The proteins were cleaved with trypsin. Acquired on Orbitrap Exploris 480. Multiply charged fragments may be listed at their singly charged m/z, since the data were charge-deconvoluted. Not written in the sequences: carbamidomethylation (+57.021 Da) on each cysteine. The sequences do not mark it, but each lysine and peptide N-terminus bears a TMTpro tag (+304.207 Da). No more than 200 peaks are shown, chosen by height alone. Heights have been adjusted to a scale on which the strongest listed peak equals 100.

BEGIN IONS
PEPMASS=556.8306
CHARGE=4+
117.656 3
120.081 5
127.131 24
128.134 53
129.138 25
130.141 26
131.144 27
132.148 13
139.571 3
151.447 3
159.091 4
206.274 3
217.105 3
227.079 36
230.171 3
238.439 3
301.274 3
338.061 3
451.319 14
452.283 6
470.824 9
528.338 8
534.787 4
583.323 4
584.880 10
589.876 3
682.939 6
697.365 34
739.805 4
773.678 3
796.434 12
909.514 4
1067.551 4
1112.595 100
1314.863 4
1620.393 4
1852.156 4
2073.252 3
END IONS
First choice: FMNVLM[Oxidation]LDGKK
Confidence: confident
Precursor mass error: -0.4 ppm | Bonds covered: 9 of 10 | Neutral mass: 2223.293 Da
Matched peaks:
mz,ion
451.319,y1
470.824,y3^2
528.338,y4^2
584.880,y5^2
452.283,b1
583.323,b2
697.365,b3
796.434,b4
909.514,b5
120.081,imm(F)
127.131,reporter
128.134,reporter
129.138,reporter
130.141,reporter
131.144,reporter
132.148,reporter